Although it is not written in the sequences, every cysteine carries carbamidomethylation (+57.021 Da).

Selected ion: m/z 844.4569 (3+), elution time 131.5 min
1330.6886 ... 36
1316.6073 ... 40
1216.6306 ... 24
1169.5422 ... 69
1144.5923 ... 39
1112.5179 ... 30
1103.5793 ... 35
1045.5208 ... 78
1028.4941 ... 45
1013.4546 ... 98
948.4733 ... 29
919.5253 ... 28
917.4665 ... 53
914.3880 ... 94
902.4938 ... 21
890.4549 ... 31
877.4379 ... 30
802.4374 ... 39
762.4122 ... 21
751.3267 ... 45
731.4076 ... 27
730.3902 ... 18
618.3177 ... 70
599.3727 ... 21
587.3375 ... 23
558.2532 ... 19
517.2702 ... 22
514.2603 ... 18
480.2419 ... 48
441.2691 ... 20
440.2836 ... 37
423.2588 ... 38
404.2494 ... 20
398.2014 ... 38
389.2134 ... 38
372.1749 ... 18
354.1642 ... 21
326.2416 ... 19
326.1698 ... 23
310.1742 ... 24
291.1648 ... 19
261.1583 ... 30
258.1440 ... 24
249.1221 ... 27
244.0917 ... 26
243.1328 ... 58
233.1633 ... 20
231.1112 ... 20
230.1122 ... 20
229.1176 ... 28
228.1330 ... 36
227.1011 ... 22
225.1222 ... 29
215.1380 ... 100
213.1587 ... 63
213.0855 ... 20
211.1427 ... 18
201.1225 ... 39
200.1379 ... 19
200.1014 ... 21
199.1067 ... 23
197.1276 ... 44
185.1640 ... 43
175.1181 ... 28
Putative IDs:
* LVLNPGPVEPTAQAVQDALTQNQK (very strong, 99%)
Chemical formula: C110H183N31O37
Calculated monoisotopic mass: 2530.3391 Da
Matched intensity: 36%
Backbone bonds with an ion: 12 of 23
Organism: Sparus aurata
Measured neutral mass: 2530.349 Da
Order not fixed by the main ion series: L1-V2, P5-E9, P10-A14, N22-K24
Peak annotations:
1330.6886 ... 36 (unknown)
1316.6073 ... 40 (unknown)
1216.6306 ... 24 (unknown)
1169.5422 ... 69 (unknown)
1144.5923 ... 39 (y10)
1112.5179 ... 30 (unknown)
1103.5793 ... 35 (unknown)
1045.5208 ... 78 (y9)
1028.4941 ... 45 (y9-NH3)
1013.4546 ... 98 (unknown)
948.4733 ... 29 (unknown)
919.5253 ... 28 (b9)
917.4665 ... 53 (y8)
914.3880 ... 94 (unknown)
902.4938 ... 21 (b9-NH3)
890.4549 ... 31 (unknown)
877.4379 ... 30 (unknown)
802.4374 ... 39 (y7)
762.4122 ... 21 (unknown)
751.3267 ... 45 (unknown)
731.4076 ... 27 (y6)
730.3902 ... 18 (unknown)
618.3177 ... 70 (y5)
599.3727 ... 21 (unknown)
587.3375 ... 23 (unknown)
558.2532 ... 19 (unknown)
517.2702 ... 22 (y4)
514.2603 ... 18 (y9-H2O++)
480.2419 ... 48 (internal PGPVE)
441.2691 ... 20 (unknown)
440.2836 ... 37 (b4)
423.2588 ... 38 (b4-NH3)
404.2494 ... 20 (unknown)
398.2014 ... 38 (internal PTAQ)
389.2134 ... 38 (y3)
372.1749 ... 18 (unknown)
354.1642 ... 21 (unknown)
326.2416 ... 19 (b3)
326.1698 ... 23 (internal PVE)
310.1742 ... 24 (unknown)
291.1648 ... 19 (unknown)
261.1583 ... 30 (unknown)
258.1440 ... 24 (y2-NH3)
249.1221 ... 27 (unknown)
244.0917 ... 26 (unknown)
243.1328 ... 58 (unknown)
233.1633 ... 20 (unknown)
231.1112 ... 20 (unknown)
230.1122 ... 20 (unknown)
229.1176 ... 28 (unknown)
228.1330 ... 36 (unknown)
227.1011 ... 22 (unknown)
225.1222 ... 29 (unknown)
215.1380 ... 100 (unknown)
213.1587 ... 63 (b2)
213.0855 ... 20 (unknown)
211.1427 ... 18 (unknown)
201.1225 ... 39 (unknown)
200.1379 ... 19 (unknown)
200.1014 ... 21 (unknown)
199.1067 ... 23 (unknown)
197.1276 ... 44 (unknown)
185.1640 ... 43 (a2)
175.1181 ... 28 (unknown)

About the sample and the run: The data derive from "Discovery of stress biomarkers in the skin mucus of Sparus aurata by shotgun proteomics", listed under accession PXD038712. Material from Sparus aurata was analysed. Conditions of this sample: material: skin mucus; treatment: hypoxia. Digest: trypsin. Source instrument: Q Exactive.